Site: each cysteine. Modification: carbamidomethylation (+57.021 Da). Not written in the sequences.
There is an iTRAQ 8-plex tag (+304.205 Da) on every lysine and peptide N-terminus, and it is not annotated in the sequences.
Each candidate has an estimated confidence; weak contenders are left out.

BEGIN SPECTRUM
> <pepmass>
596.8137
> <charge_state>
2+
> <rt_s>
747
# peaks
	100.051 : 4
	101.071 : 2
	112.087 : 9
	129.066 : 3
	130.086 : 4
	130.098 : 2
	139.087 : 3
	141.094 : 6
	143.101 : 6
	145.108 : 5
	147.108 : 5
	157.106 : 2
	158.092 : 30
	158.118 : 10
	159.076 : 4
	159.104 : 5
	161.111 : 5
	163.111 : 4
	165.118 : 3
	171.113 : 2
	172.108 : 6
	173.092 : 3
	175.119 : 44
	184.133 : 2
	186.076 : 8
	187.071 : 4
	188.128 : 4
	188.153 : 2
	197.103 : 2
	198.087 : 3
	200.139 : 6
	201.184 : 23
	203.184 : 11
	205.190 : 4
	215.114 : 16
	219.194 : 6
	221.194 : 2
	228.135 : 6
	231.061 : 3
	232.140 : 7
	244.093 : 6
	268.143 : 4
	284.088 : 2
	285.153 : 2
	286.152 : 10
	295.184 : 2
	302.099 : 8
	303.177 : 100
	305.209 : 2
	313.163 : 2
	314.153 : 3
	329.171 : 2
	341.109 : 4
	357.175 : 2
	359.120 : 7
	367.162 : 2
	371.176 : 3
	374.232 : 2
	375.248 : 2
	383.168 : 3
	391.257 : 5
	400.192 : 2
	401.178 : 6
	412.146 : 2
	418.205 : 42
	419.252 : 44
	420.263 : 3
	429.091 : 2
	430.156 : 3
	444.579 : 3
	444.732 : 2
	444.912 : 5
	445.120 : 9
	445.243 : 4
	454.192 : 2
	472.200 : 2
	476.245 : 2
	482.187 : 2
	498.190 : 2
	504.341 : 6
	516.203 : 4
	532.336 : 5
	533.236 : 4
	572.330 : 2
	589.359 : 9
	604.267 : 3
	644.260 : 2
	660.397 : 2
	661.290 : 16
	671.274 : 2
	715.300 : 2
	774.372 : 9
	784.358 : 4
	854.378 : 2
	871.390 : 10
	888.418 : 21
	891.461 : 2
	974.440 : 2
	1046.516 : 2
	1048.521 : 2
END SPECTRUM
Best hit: NLGADDAGR
Estimated probability: 99%
Calculated mass: 1191.6151 Da; Share of listed intensity explained: 61%; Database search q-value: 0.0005; Residues whose order the peaks leave open: none
What each peak is: y1 (175.119); y2 (232.140); y3 (303.177); y4 (418.205); y5 (533.236); y6 (604.267); y7 (661.290); y8 (774.372); b1 (419.252); b2 (532.336); b3 (589.359); b4 (660.397); y1-18 (157.106); y1-17 (158.092); y2-17 (215.114); y3-17 (286.152); y4-18 (400.192); y4-17 (401.178); y5-17 (516.203); y7-17 (644.260); b3-17 (572.330); a1 (391.257); a2 (504.341); GA-28 internal (101.071); GA internal (129.066); AD-28 internal (159.076); LG internal (171.113); AD internal (187.071); DD internal (231.061); GAD internal (244.093); ADD internal (302.099); LGAD internal (357.175); GADD internal (359.120); imm(R-17) (112.087); tag ion (305.209); b1 isotope (420.263)

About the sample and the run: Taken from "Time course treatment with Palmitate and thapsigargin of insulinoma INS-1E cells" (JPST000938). Origin (species): Rattus rattus. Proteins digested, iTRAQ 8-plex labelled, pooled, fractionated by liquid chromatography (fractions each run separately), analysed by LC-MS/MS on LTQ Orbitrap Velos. Conditions of this sample: material: INS-1E insulinoma cells; strain: INS-1E. Digestion was done with trypsin. Acquired on LTQ Orbitrap Velos with HCD.